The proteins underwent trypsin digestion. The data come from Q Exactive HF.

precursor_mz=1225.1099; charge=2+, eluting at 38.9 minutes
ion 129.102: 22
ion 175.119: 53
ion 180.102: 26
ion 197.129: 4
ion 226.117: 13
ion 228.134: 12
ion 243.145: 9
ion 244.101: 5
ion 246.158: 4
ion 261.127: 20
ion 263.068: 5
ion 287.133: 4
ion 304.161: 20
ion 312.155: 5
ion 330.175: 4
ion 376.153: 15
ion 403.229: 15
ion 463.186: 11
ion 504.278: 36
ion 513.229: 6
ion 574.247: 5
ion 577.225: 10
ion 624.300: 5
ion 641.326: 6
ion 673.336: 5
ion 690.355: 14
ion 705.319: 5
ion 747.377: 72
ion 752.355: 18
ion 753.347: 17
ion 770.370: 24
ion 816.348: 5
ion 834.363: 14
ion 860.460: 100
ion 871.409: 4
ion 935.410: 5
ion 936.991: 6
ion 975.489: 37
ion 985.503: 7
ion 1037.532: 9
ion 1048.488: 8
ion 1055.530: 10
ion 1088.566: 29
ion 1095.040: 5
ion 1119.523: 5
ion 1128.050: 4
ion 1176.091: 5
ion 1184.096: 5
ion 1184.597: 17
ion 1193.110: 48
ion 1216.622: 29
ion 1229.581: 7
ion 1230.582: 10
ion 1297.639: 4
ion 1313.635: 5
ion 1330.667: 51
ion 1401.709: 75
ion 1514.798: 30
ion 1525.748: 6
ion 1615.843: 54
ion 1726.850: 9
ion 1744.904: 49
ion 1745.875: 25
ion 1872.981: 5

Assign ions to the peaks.
y1 (175.12); y2 (304.16); y3 (403.23); y4 (504.28); y5 (690.36); y6 (747.38); y7 (860.46); y8 (975.49); y9 (1088.57); y10 (1216.62); y11 (1330.67); y12 (1401.71); y13 (1514.80); y14 (1615.84); y15 (1744.90); y16 (1872.98); y16^2 (936.99); y18^2 (1037.53); y19^2 (1095.04); b2 (261.13); b3 (376.15); b4 (463.19); b5 (577.23); b6 (705.32); b7 (834.36); b8 (935.41); b9 (1048.49); b10 (1119.52); y2-NH3 (287.13); y5-NH3 (673.34); y11-NH3 (1313.64); y15-H2O (1726.85); y17-NH3^2 (985.50); b2-CH4SO (197.13); b3-CH4SO (312.16); b5-CH4SO (513.23); b6-CH4SO (641.33); b7-CH4SO (770.37); b7-H2O (816.35); b10-CH4SO (1055.53); b12-CH4SO (1297.64); b14-CH4SO (1525.75); b16-H2O^2 (871.41); precursor-CH4SO^2 (1193.11); internal NK (243.15); internal M(ox)D (263.07); internal SNK (330.18)

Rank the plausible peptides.
IM(ox)DSNKETLANQLDIGWTVER (99%)

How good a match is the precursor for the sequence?
By calculation the m/z is 1225.1050, which means an error of +4.0 ppm.